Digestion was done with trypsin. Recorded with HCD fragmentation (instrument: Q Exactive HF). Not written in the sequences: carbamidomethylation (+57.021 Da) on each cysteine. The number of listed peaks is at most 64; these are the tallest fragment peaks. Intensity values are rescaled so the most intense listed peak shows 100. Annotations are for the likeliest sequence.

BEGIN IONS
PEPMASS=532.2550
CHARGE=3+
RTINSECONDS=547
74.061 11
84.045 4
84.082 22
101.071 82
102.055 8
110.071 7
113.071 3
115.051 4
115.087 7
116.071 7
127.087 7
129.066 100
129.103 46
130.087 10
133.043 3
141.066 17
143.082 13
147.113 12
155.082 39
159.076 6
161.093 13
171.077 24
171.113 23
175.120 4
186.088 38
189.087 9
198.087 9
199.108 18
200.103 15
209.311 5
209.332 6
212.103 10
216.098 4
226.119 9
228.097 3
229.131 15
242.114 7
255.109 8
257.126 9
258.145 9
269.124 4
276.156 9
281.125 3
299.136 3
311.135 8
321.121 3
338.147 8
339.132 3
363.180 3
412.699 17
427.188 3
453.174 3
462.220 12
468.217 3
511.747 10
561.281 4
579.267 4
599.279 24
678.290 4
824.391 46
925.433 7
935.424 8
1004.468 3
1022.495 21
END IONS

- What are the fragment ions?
  147.11 (y(1) +K); 74.06 (y(1)^2); 276.16 (y(2) +E); 462.22 (y(4) +GE); 599.28 (y(5) +H); 824.39 (y(7) +PQ); 412.70 (y(7)^2); 925.43 (y(8) +T); 1022.50 (y(9) +P); 511.75 (y(9)^2); 129.07 (b(2) +GA); 200.10 (b(3) +A); 257.13 (b(4) +G); 129.10 (y(1)-18); 130.09 (y(1)-17); 258.15 (y(2)-18); 101.07 (a(2)); 229.13 (a(4)); 115.05 (internal-GG); 115.09 (internal-AA-28); 141.07 (internal-AS-18); 143.08 (internal-AA); 159.08 (internal-AS); 161.09 (internal-ST-28); 171.08 (internal-ST-18); 171.11 (internal-TP-28); 186.09 (internal-AGG); 189.09 (internal-ST); 198.09 (internal-GAS-18); 199.11 (internal-TP); 216.10 (internal-GAS); 226.12 (internal-PQ); 363.18 (internal-PQH); 453.17 (internal-HGEE); 561.28 (internal-PTPQH); 678.29 (internal-PQHGEE); 84.05 (Imm-E-18); 84.08 (Imm-K-17); 102.06 (Imm-E); 110.07 (Imm-H)

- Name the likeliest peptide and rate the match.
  {"GAAGGASTPTPQHGEEK": "near certain, 99%"}